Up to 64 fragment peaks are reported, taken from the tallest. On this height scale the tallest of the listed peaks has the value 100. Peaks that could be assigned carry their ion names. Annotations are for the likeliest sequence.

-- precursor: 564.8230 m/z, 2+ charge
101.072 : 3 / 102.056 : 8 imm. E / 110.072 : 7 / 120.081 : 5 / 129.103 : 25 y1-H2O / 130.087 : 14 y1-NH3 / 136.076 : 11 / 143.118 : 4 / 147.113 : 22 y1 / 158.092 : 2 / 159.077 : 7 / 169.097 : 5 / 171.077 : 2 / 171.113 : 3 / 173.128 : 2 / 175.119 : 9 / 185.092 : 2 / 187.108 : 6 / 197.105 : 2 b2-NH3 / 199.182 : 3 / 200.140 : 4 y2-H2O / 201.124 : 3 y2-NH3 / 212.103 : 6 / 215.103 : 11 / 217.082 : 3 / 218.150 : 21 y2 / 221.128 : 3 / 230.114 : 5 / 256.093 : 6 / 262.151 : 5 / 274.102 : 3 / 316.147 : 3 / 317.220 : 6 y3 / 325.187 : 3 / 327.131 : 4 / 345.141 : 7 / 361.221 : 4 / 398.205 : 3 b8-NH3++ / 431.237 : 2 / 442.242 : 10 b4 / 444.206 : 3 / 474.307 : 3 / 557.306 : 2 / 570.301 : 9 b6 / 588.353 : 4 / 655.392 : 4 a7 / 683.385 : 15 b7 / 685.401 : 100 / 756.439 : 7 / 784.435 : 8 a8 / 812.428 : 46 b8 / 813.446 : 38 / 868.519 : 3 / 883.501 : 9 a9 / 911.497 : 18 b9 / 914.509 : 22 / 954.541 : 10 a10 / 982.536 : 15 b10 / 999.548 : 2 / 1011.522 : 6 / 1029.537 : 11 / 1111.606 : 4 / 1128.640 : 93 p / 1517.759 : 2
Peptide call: GRLDGALEVAK
Estimated confidence: 0.99
Theoretical neutral mass: 1127.6299 Da
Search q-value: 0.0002
Protein: Retrotransposon hot spot (RHS) protein, putative (3B10.235, Q584M5)
Location: 174-184
Taxon: Trypanosoma brucei
Observed mass: 1127.631 Da
Order not fixed by the main ion series: G1-D4, G5-A6

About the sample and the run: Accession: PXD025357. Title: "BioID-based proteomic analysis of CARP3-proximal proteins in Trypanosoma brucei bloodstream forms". The sample is from Trypanosoma brucei. Experimental condition: material: cells; time: bloodstream form. The protein sample was treated with trypsin for digestion. MS instrument: Q Exactive. Note that fragments of known charge are reported as if singly charged.